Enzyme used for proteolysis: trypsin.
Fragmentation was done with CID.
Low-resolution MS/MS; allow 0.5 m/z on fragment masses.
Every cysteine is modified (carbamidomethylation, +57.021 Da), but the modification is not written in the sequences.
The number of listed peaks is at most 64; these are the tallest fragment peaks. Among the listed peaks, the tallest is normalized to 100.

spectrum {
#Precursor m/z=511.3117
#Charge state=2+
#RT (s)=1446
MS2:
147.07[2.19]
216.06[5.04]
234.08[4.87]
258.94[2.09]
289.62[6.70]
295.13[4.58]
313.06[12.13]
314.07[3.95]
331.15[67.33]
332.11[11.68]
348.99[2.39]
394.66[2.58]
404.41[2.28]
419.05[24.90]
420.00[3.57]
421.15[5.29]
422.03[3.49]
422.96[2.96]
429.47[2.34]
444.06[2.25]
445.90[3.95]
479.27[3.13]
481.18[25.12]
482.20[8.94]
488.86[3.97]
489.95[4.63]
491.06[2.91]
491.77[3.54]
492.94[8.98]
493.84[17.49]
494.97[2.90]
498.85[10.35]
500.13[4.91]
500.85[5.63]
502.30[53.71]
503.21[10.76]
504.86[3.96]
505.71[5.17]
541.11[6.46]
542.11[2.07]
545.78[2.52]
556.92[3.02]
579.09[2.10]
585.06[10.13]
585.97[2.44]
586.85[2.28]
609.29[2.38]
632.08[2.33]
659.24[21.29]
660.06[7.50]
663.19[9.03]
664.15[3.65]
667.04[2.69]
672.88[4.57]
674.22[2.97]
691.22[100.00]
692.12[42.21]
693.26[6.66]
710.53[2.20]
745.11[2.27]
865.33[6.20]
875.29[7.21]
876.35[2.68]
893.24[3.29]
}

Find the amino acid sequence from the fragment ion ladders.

With a charge of 2+, the precursor at m/z 511.3117 amounts to 1020.609 Da as a neutral molecule.

Reading from the C-terminal end, the y series starts at water plus a proton (19.018):
y1 147.07: +128.05 = K/Q
y2 234.08: +87.01 = S
y3 331.15: +97.07 = P
y4 444.06: +112.91 = L/I
y5 541.11: +97.05 = P
y? 865.33: +324.22 = a gap that this step does not resolve
Step from the final y ion to the whole peptide (MH+): 156.29 = R

Stepping through the b ions from the N-terminus, beginning from a proton (1.007):
b? 481.18: +480.17 = a gap that this step does not resolve
b? 691.22: +210.04 = possibly L/I + P
b? 875.29: +184.07 = possibly A + L/I, or P + S
Remaining mass between the last b ion and MH+ - H2O: 128.32 = K/Q

From these steps alone: R{324.22}PLPS(K/Q). Any L could be I.

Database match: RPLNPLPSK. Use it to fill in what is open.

324.22 = PLN (calculated 324.180)
The peptide's calculated mass is 1020.608 Da.

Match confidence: confident, 99%
Peak identities: 147.07 (y1), 234.08 (y2), 331.15 (y3), 444.06 (y4), 541.11 (y5), 865.33 (y8), 481.18 (b4), 691.22 (b6), 875.29 (b8), 216.06 (y2-H2O), 313.06 (y3-H2O), 348.99 (b3-H2O), 674.22 (b6-NH3), 663.19 (a6), 502.30 (parent-H2O++), 482.20 (b4 M+1), 542.11 (y5 M+1), 692.12 (b6 M+1), 876.35 (b8 M+1)